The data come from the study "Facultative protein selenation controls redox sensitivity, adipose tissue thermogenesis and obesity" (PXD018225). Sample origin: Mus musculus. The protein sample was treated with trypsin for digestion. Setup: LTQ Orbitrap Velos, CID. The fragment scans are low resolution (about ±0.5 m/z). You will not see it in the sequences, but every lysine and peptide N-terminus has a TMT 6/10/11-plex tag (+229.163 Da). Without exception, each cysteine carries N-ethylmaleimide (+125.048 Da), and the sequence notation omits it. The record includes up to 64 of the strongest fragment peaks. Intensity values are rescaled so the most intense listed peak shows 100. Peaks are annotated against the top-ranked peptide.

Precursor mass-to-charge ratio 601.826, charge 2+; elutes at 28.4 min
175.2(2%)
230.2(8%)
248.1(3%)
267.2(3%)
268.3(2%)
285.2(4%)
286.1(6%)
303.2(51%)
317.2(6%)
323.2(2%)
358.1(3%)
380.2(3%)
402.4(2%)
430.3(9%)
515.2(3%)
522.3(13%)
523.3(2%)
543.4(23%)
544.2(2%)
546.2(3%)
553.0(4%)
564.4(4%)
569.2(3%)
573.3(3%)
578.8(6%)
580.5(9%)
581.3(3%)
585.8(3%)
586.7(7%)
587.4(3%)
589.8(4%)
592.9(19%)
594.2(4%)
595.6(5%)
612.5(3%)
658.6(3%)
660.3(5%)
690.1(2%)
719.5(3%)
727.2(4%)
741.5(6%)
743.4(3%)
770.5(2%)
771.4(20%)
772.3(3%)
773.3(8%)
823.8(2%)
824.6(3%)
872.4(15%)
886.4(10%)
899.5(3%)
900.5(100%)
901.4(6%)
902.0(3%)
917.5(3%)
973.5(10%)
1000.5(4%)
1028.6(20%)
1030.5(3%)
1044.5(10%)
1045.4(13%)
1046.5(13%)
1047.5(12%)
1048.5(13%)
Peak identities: {"175.2": "y(1)+", "303.2": "y(2)+", "660.3": "y(4)+", "773.3": "y(5)+", "886.4": "y(6)+", "317.2": "b(1)+", "430.3": "b(2)+", "543.4": "b(3)+", "771.4": "b(4)+", "900.5": "b(5)+", "1028.6": "b(6)+", "285.2": "y(2)-H2O+", "872.4": "a(5)+", "592.9": "p-H2O++", "544.2": "b(3)+ 13C", "772.3": "b(4)+ 13C", "901.4": "b(5)+ 13C"}
Suggested sequence: SLLCEQR
ID confidence: 0.99
Modified residues: only the fixed ones
Molecular formula: C48[13C]4H88N13[15N]O16S
Calculated mass: 1201.6328 Da
Matched intensity: 57%
Bond coverage: 6 of 6
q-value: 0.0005
Taxon: Mus musculus
Neutral mass: 1201.637 Da